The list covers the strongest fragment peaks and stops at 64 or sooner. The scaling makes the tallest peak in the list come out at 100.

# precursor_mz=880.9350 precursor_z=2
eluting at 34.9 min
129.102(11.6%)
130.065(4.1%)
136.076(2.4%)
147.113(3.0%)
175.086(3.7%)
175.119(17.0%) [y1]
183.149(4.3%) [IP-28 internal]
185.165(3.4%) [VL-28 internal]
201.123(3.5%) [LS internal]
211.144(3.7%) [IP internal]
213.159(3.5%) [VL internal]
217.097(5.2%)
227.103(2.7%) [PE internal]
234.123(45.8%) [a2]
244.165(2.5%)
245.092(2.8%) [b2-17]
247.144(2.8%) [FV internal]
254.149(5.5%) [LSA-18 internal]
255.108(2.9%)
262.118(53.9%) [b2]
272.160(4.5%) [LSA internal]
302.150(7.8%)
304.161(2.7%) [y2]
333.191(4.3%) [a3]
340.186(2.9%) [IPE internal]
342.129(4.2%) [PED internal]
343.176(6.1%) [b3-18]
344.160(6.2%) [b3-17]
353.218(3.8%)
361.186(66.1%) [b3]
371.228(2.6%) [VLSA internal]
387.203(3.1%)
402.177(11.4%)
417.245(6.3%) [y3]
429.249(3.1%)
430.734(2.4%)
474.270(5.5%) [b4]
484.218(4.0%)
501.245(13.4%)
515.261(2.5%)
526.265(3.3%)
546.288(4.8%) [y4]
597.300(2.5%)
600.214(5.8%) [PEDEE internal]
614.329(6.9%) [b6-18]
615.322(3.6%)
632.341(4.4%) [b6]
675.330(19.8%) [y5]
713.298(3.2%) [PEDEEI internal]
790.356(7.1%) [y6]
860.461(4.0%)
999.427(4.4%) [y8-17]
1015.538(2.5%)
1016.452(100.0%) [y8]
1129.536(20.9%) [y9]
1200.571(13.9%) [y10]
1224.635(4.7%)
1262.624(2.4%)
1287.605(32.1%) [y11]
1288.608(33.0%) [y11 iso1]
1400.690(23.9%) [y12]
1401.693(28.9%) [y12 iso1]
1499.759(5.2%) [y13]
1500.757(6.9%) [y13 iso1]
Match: NFVLSAIPEDEEIER
Est. probability: 0.99
Alternatives: none found
Elemental formula: C77H121N19O28
Error: -4.2 ppm
Bond coverage: 12 of 14
Species: Coprothermobacter proteolyticus

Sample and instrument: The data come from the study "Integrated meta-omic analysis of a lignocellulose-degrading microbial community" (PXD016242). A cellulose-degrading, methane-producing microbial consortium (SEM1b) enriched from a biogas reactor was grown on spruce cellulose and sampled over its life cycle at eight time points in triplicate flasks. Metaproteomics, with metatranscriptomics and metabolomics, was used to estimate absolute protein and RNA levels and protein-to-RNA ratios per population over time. Recorded for this sample: organism: SEM1b microbial consortium (Ruminiclostridium thermocellum, Coprothermobacter proteolyticus, Methanothermobacter thermautotrophicus and others); material: cells from culture; medium: spruce cellulose medium; time: 13 h. The digest was prepared with trypsin. The mass spectrometer used was Q Exactive, with HCD as the fragmentation method.